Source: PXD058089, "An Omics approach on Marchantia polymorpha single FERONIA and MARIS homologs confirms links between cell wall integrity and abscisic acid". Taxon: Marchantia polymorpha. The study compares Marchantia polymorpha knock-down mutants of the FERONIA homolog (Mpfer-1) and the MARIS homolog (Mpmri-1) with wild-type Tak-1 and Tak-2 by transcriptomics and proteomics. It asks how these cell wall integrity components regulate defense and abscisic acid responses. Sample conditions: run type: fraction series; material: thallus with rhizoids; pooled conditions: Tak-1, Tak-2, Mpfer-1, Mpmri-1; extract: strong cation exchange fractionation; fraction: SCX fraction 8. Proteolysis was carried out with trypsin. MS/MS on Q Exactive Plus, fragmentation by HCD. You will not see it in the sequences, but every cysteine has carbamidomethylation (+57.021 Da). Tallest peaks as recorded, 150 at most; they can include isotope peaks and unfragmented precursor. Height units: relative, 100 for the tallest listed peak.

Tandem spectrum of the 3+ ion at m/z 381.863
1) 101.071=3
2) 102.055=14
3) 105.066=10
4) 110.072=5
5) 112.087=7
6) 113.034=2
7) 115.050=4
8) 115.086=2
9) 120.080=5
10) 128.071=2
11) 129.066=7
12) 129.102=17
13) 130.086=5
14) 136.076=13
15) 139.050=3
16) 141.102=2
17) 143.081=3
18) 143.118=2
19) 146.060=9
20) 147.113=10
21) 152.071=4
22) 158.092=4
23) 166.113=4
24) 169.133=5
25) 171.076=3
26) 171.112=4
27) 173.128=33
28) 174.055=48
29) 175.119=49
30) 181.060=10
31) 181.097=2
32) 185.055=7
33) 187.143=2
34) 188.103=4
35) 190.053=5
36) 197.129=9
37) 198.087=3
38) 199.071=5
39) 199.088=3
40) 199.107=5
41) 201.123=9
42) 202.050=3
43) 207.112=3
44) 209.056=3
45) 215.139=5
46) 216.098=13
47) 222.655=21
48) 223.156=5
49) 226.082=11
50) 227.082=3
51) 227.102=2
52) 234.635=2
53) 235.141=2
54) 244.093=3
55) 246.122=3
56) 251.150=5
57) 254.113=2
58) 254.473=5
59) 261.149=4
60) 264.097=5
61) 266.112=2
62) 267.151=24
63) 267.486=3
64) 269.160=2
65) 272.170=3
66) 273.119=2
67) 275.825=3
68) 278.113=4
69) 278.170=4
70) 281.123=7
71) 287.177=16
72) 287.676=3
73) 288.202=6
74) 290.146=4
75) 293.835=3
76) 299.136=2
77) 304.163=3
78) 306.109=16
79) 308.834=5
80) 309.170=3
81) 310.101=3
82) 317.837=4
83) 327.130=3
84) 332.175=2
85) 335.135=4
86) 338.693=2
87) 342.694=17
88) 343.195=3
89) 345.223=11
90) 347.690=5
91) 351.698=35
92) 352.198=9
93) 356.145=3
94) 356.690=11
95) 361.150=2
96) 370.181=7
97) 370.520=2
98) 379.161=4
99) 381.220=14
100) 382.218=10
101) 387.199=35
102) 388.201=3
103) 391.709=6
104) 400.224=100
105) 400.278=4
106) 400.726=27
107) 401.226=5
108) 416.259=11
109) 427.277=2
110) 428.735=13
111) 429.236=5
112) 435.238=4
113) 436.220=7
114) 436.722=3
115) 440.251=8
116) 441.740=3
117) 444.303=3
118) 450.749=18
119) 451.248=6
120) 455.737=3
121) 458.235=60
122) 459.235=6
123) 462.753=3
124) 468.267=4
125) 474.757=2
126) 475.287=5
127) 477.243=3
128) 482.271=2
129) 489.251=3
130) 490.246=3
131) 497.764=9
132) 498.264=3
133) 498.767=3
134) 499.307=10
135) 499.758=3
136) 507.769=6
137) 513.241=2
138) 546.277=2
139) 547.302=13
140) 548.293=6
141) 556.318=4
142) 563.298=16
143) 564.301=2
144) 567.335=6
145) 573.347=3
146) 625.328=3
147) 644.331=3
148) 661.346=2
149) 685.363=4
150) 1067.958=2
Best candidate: ENTPEELRR
Probability: 0.99
Mods: none | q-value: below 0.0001 | Neutral mass: 1142.567 Da | Residues the ladder does not order: none
Ions assigned:
175.119: y1
166.113: y2^2
444.303: y3
222.655: y3^2
573.347: y4
287.177: y4^2
351.698: y5^2
400.224: y6^2
267.151: y6^3
450.749: y7^2
507.769: y8^2
244.093: b2
158.092: y1-NH3
427.277: y3-NH3
556.318: y4-NH3
278.170: y4-H2O^2
685.363: y5-NH3
342.694: y5-H2O^2
391.709: y6-NH3^2
441.740: y7-H2O^2
226.082: b2-H2O
327.130: b3-H2O
102.055: a1
216.098: a2
356.145: int. PEE
625.328: int. PEELR
112.087: Imm-R-NH3
223.156: y3^2+i
267.486: y6^3+i
287.676: y4^2+i
343.195: y5-H2O^2+i
352.198: y5^2+i
400.726: y6^2+i
401.226: y6^2+2i
451.248: y7^2+i